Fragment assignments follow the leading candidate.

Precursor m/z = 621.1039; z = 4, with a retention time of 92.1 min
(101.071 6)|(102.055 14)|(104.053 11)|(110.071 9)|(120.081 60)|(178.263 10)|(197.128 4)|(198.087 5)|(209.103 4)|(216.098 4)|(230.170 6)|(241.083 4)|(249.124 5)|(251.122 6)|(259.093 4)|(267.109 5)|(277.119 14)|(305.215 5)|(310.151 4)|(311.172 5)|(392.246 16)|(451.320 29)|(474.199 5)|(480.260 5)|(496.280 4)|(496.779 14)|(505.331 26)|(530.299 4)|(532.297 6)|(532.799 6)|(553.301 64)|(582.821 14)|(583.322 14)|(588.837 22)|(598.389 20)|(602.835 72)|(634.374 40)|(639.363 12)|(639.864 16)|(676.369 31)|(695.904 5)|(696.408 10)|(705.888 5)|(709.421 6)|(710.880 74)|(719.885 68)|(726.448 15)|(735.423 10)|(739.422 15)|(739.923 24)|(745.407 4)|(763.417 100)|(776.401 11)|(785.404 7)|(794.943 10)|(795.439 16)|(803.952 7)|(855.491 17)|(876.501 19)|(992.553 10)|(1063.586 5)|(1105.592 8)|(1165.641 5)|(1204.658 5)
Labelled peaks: 101.07 (immonium Q); 102.06 (immonium E); 110.07 (immonium H); 120.08 (immonium F); 198.09 (QS-H2O internal); 209.10 (AH internal); 216.10 (QS internal); 241.08 (EE-H2O internal); 259.09 (EE internal); 267.11 (HE internal); 305.22 (cleaved tag); 310.15 (TAH internal); 392.25 (b1); 451.32 (y1); 496.78 (y5^2+); 505.33 (b2); 532.30 (y6^2+); 532.80 (y6^2+ 13C); 582.82 (y7^2+); 583.32 (y7^2+ 13C); 598.39 (y2); 634.37 (b3); 639.36 (y8^2+); 639.86 (y8^2+ 13C); 695.90 (y9^2+); 709.42 (y3-NH3); 726.45 (y3); 735.42 (a4); 739.42 (y10^2+); 739.92 (y10^2+ 13C); 745.41 (b4-H2O); 763.42 (b4); 794.94 (y11-NH3^2+); 795.44 (y11-NH3^2+ 13C); 855.49 (y4); 876.50 (b5); 992.55 (y5); 1063.59 (y6)
Best hit: [TMTpro]-SIEEIQSLITAHEQFK[TMTpro]
Confidence in the match: confident, 99%
Runners-up: none
Modifications: a TMTpro tag on the N-terminus and a TMTpro tag on K16; Precursor mass error: +3.7 ppm; Bonds covered: 15 of 15; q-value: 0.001; Protein match: Alpha-actinin-2 (Actn2, Q9JI91); Species: Mus musculus; Measured neutral mass: 2480.386 Da

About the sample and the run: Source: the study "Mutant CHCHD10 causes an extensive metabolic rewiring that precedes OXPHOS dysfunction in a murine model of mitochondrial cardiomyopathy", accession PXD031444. Taxon: Mus musculus. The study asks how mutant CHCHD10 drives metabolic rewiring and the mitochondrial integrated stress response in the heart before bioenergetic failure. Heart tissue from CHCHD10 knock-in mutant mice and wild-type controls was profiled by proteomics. Sample details: material: heart. Proteolytic enzyme: trypsin. Instrument: Orbitrap Fusion Lumos; fragmentation: HCD.